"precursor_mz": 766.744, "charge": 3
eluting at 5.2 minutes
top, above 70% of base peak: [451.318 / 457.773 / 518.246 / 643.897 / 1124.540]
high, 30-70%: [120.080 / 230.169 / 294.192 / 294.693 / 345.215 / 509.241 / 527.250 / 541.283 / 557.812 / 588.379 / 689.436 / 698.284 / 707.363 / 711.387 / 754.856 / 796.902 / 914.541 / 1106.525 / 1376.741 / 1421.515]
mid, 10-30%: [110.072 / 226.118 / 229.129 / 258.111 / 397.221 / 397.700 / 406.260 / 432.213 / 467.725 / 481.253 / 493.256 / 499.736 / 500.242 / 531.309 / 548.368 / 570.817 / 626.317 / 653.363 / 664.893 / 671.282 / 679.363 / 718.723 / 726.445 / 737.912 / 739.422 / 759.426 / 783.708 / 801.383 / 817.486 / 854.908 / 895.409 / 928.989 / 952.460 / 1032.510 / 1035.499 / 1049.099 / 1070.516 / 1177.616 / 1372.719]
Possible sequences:
1. [TMTpro]-TEGDSSATALFPQTHK[TMTpro] | 0.99
Modified residues: a TMTpro tag on the N-terminus and a TMTpro tag on K16; Molecular formula: C88[13C]14H162N22[15N]4O33; Calculated monoisotopic mass: 2297.2149 Da; Explained intensity: 39%; Cleavages seen: 10 of 15; Protein: Ankyrin-2 (ANK2, Q01484)
Peak identities: 110.072 -> imm(H), 120.080 -> imm(F), 294.693 -> y2^2, 345.215 -> y3^2, 406.260 -> b1, 451.318 -> y1, 457.773 -> y5^2, 531.309 -> y6^2, 588.379 -> y2, 664.893 -> y9-H2O^2, 679.363 -> a4, 689.436 -> y3, 707.363 -> b4, 817.486 -> y4, 914.541 -> y5, 952.460 -> b7, 1035.499 -> b8-H2O, 1106.525 -> b9-H2O, 1124.540 -> b9

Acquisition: Derived from Homo sapiens. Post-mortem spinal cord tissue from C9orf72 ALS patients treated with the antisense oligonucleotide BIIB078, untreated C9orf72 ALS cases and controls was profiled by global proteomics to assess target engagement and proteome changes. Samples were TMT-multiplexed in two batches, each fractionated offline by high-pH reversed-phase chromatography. Conditions of this sample: run type: fraction series; material: spinal cord tissue; extract: high-pH reversed-phase peptide fraction; fraction: 86. Proteins were digested with trypsin. Precursors were fragmented using HCD; instrument: Orbitrap Astral.